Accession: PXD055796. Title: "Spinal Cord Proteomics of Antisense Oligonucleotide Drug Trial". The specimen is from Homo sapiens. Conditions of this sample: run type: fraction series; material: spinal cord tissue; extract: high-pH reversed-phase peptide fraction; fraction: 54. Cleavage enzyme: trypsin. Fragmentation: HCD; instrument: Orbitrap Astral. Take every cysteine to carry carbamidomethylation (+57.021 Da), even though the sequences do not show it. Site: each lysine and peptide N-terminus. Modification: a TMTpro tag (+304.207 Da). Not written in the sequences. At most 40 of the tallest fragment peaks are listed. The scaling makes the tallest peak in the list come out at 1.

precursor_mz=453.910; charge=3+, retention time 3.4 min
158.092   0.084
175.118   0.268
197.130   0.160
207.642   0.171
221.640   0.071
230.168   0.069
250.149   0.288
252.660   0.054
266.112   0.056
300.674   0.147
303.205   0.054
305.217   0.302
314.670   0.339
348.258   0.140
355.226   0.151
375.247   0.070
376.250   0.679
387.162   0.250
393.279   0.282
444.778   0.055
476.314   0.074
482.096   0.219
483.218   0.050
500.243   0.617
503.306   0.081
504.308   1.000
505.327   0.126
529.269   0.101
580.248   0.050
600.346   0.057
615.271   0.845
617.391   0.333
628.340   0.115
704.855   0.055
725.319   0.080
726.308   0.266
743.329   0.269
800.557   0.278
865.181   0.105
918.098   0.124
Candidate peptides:
* AQLQDLN[-17.0265]DR	0.70
* something unlisted	0.30
Observed mass: 1358.708 Da
Peak identities: 158.092 -> y1-NH3; 175.118 -> y1; 348.258 -> a1; 376.250 -> b1; 387.162 -> y3; 476.314 -> a2; 483.218 -> y4-NH3; 500.243 -> y4; 504.308 -> b2; 615.271 -> y5; 617.391 -> b3; 725.319 -> y6-H2O; 726.308 -> y6-NH3; 743.329 -> y6